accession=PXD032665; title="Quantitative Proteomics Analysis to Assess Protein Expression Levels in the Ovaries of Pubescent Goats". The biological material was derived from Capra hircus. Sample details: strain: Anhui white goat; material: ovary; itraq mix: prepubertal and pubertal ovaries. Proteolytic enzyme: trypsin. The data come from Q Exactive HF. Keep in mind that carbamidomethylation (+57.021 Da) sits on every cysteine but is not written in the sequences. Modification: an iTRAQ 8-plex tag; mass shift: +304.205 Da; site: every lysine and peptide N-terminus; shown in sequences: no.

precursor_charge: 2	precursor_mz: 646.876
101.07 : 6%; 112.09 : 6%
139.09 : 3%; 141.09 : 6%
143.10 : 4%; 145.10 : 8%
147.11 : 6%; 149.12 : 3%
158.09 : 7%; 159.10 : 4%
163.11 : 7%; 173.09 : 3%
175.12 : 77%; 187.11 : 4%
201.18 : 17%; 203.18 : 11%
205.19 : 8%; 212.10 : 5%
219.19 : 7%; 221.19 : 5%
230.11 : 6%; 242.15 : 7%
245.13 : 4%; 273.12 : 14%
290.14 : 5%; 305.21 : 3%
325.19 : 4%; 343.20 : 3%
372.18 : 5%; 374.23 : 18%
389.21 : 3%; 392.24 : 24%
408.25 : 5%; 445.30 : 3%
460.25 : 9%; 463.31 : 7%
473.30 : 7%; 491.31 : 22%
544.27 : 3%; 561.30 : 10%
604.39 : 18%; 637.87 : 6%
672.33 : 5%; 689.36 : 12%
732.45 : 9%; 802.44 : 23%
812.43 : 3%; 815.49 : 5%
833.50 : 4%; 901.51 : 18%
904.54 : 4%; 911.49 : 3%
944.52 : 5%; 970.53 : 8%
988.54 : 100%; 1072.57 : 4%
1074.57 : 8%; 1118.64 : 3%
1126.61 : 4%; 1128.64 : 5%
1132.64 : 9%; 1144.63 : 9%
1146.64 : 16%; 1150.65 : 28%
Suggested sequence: SVIQTAVDR - confident, 99%
Molecular formula: C48[13C]7H97N16[15N]O18; Monoisotopic mass: 1291.7403 Da; Cleavages seen: 8 of 8; Termini: one end was not made by the enzyme; Order not fixed by the main ion series: none
Identified fragments: [(101.07, "immonium Q"), (112.09, "immonium R-NH3"), (158.09, "y1-NH3"), (173.09, "internal TA"), (175.12, "y1"), (212.10, "internal QT-H2O"), (230.11, "internal QT"), (242.15, "internal IQ"), (273.12, "y2-NH3"), (290.14, "y2"), (325.19, "internal IQT-H2O"), (343.20, "internal IQT"), (372.18, "y3-NH3"), (389.21, "y3"), (392.24, "b1"), (460.25, "y4"), (463.31, "a2"), (473.30, "b2-H2O"), (491.31, "b2"), (544.27, "y5-NH3"), (561.30, "y5"), (604.39, "b3"), (637.87, "parent-H2O++"), (672.33, "y6-NH3"), (689.36, "y6"), (732.45, "b4"), (802.44, "y7"), (815.49, "b5-H2O"), (833.50, "b5"), (901.51, "y8"), (904.54, "b6"), (1118.64, "b8")]